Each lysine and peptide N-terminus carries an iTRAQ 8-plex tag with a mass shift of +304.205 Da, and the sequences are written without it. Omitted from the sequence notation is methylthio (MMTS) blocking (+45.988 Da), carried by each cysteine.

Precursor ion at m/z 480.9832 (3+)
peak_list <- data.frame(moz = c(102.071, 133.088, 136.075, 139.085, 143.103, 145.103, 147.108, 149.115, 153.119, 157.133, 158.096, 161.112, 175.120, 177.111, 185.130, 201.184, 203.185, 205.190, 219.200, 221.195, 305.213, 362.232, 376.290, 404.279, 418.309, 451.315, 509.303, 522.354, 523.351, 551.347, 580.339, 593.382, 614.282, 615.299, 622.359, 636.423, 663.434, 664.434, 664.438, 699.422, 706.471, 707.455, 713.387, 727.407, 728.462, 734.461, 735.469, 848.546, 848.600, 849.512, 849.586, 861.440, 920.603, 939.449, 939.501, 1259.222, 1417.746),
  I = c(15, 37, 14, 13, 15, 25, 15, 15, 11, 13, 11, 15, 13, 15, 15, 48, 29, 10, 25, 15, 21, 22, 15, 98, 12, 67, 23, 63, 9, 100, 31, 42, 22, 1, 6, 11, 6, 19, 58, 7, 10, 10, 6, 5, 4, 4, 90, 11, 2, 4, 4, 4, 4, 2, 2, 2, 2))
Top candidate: VFLALAAK
P(correct): 99%
Runners-up: none
Elemental formula: C55[13C]14H117N15[15N]2O15 | Calculated monoisotopic mass: 1439.9325 Da | Mass error: -3.3 ppm | Share of listed intensity explained: 48% | Backbone bonds with an ion: 7 of 7 | Protein match: DNA-dependent protein kinase catalytic subunit (PRKDC, P78527) | Order not shown by the fragments: none
Peak annotations: y1 = 451.315; y2 = 522.354; y3 = 593.382; y4 = 706.471; b1 = 404.279; b2 = 551.347; b3 = 664.434; b4 = 735.469; b5 = 848.546; a1 = 376.290; a2 = 523.351; a3 = 636.423; intact tag = 305.213

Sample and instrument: The origin of the sample is Homo sapiens. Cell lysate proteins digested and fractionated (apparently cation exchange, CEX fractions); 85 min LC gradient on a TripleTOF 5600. The sample: strain: Calu-3; material: cells. The protease here was trypsin. Mass spectrometer: TripleTOF 5600.